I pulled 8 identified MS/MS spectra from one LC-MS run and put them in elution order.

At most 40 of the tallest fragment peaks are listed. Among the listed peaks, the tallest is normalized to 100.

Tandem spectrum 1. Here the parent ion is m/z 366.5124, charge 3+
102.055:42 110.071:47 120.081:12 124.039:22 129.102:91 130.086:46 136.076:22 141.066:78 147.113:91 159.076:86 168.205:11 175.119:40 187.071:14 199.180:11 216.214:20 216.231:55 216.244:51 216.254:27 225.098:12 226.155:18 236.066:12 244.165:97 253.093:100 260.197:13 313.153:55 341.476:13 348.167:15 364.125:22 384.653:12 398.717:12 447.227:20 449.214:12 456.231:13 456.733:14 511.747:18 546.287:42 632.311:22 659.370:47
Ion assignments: 147.113 y1 +K | 244.165 y2 +P | 546.287 y5 +SNT | 659.370 y6 +L | 398.717 y7^2 +H | 456.231 y8^2 +D | 187.071 b2 +GE | 129.102 y1-18 | 130.086 y1-17 | 226.155 y2-18 | 447.227 y8-18^2 | 511.747 y9-18^2 | 159.076 a2 | 102.055 imm. E | 110.071 imm. H | 456.733 y8^2 M+1
Candidate: GEDHLSNTPK
Estimated probability: 99%

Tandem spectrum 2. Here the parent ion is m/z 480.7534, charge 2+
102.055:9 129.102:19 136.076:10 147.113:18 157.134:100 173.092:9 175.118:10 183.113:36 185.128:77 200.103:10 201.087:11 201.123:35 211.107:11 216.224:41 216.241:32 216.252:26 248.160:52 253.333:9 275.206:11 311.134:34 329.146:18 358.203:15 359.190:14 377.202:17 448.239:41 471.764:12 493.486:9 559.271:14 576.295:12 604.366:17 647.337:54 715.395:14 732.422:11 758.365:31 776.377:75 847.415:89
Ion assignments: 147.113 y1 +K | 248.160 y2 +T | 377.202 y3 +E | 448.239 y4 +A | 576.295 y5 +Q | 647.337 y6 +A | 776.377 y7 +E | 847.415 y8 +A | 185.128 b2 +IA | 129.102 y1-18 | 359.190 y3-18 | 559.271 y5-17 | 758.365 y7-18 | 157.134 a2 | 173.092 internal AE-28 | 200.103 internal AQ | 201.087 internal AE | 311.134 internal EAQ-18 | 329.146 internal EAQ | 102.055 imm. E
Candidate: IAEAQAETK
Estimated probability: 99%

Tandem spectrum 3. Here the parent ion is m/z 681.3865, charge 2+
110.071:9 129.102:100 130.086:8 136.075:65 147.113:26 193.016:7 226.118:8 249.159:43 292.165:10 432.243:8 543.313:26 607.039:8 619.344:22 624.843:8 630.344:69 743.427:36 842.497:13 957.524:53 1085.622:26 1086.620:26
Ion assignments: 147.113 y1 +K | 432.243 y4 +DAV | 630.344 y6 +PT | 743.427 y7 +L | 842.497 y8 +V | 957.524 y9 +D | 1085.622 y10 +K | 543.313 y10^2 | 624.843 y11^2 +Y | 619.344 b5 | 129.102 y1-18 | 130.086 y1-17 | 249.159 a2 | 292.165 internal YK | 136.075 imm. Y | 1086.620 y10 M+1
Candidate: LYKDVLPTDAVK
Estimated probability: 99%

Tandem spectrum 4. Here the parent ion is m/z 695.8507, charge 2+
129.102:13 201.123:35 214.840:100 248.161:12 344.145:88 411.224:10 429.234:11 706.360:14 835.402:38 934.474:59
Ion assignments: 248.161 y2 +TK | 706.360 y6 | 835.402 y7 +E | 934.474 y8 +V | 344.145 b3 +LDD | 129.102 y1-18 | 201.123 a2 | 429.234 internal IVES
Candidate: LDDIVESEEITK
Estimated probability: 90%

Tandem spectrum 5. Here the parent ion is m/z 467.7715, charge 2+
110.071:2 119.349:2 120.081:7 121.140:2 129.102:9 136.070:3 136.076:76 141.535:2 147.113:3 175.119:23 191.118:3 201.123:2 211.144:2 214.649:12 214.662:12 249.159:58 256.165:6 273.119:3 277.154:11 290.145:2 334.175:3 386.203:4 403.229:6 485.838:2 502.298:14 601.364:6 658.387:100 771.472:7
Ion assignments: 175.119 y1 +R | 290.145 y2 +D | 403.229 y3 +L | 502.298 y4 +V | 601.364 y5 +V | 658.387 y6 +G | 771.472 y7 +I | 277.154 b2 +YI | 334.175 b3 +G | 273.119 y2-17 | 386.203 y3-17 | 249.159 a2 | 256.165 internal GVV | 136.076 imm. Y
Candidate: YIGVVLDR
Estimated probability: 99%

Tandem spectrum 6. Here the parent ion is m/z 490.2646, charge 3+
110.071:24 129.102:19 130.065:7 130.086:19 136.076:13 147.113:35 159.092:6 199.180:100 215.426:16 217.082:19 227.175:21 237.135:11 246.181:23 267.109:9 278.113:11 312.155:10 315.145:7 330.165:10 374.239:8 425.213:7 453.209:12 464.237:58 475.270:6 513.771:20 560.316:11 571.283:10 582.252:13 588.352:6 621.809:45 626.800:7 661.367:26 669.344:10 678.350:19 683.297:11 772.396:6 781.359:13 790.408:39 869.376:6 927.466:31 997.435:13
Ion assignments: 147.113 y1 +K | 246.181 y2 +V | 374.239 y3 +Q | 560.316 y4 +W | 661.367 y5 +T | 790.408 y6 +E | 927.466 y7 +H | 464.237 y7^2 | 513.771 y8^2 +V | 571.283 y9^2 +D | 621.809 y10^2 +T | 678.350 y11^2 +L | 227.175 b2 +LL | 129.102 y1-18 | 130.086 y1-17 | 772.396 y6-18 | 669.344 y11-18^2 | 199.180 a2 | 217.082 internal TD | 237.135 internal VH | 267.109 internal HE | 312.155 internal LTD-18 | 315.145 internal WQ | 330.165 internal LTD | 453.209 internal TDVH | 110.071 imm. H | 159.092 imm. W
Candidate: LLTDVHETWQVK
Estimated probability: 99%

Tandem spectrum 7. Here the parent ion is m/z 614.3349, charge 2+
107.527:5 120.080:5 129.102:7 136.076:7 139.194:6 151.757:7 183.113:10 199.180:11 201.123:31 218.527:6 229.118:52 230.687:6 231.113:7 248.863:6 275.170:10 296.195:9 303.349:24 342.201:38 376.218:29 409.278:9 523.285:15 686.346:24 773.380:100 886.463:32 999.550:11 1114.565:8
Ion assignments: 275.170 y3 +AGK | 376.218 y4 +T | 523.285 y5 +F | 686.346 y6 +Y | 773.380 y7 +S | 886.463 y8 +I | 999.550 y9 +L | 1114.565 y10 +D | 229.118 b2 +LD | 342.201 b3 +L | 129.102 y1-18 | 201.123 a2 | 120.080 imm. F | 136.076 imm. Y
Candidate: LDLISYFTAGK
Estimated probability: 99%

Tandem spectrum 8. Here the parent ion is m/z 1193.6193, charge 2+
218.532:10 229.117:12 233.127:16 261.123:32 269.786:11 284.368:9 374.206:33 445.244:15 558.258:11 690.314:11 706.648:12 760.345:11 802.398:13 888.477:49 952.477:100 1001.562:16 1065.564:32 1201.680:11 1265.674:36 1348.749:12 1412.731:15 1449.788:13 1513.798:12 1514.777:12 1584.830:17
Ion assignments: 952.477 y8 | 1065.564 y9 +L | 1265.674 y11 +SL | 1412.731 y12 +F | 1513.798 y13 +T | 1584.830 y14 +A | 229.117 b2 +ID | 802.398 b7 | 888.477 y8-64 | 1001.562 y9-64 | 1201.680 y11-64 | 1348.749 y12-64 | 1449.788 y13-64 | 233.127 internal PY-28 | 261.123 internal PY | 374.206 internal PYL | 445.244 internal APYL | 558.258 internal PIM[Oxidation]EA
Candidate: IDEAPYLATFSLLPIM[Oxidation]EAFTK
Estimated probability: 90%

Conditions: The sample under study is from Nautilia sp. PV-1. Cells lysed in Laemmli buffer with sonication and urea, SDS-PAGE gel bands trypsin-digested, peptides desalted on a precolumn and separated on a 75 µm nano column; label-free spectral counting on Q Exactive HF with nanoelectrospray. Sample details: strain: PV-1; material: cells; genome: NZ_CP026530. For digestion, trypsin was used. The experiment used Q Exactive HF as its mass spectrometer.